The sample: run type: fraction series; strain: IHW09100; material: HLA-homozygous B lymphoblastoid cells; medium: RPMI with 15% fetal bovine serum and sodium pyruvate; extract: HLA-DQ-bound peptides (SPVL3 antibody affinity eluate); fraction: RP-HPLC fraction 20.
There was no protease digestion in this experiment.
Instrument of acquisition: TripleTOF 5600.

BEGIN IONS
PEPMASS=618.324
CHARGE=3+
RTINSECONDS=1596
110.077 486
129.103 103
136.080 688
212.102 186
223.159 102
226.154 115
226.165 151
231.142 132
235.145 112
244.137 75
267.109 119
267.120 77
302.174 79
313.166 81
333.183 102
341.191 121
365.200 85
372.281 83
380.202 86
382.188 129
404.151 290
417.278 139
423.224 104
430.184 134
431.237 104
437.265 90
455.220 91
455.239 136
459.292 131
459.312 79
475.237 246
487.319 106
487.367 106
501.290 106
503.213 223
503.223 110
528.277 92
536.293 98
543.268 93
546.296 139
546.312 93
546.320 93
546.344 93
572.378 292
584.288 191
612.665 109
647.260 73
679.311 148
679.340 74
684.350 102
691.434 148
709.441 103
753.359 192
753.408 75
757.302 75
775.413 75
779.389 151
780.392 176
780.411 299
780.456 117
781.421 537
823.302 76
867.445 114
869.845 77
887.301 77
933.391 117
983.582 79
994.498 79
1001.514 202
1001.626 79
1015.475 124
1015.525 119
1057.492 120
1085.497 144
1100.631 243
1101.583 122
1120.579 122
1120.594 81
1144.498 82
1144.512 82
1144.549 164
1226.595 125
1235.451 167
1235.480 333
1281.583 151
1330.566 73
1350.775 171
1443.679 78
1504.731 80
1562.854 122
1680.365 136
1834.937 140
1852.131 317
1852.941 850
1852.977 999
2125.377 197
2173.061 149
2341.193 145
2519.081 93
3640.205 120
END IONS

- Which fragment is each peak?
  y_4 459.292
y_5 +L 572.378
y_6 +H 709.441
y_8 +YE 1001.514
y_8++ 501.290
y_9 +V 1100.631
y_11 +LH 1350.775
b_3 +[Gln->pyro-Glu]-QEY 404.151
b_4 +V 503.213
b_6 +LH 753.359
b_8 +VY 1015.475
b_9 +E 1144.549
b_10 +H 1281.583
y_1-H2O 129.103
y_2-H2O 226.154
y_6-H2O 691.434
precursor-NH3+++ 612.665
precursor 1852.977

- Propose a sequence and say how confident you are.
  [Gln->pyro-Glu]-QEYVLHVYEHLSKPK
Reliability: 0.99

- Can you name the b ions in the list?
  b3, b4, b6, b8, b9 and b10.

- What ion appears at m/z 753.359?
  m/z 753.359 is labelled b_6, which refers to the first 6 residues (QEYVLH), charge 1+.

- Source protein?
  SLAM family member 7 (SLAMF7, Q9NQ25), residues 118 to 132.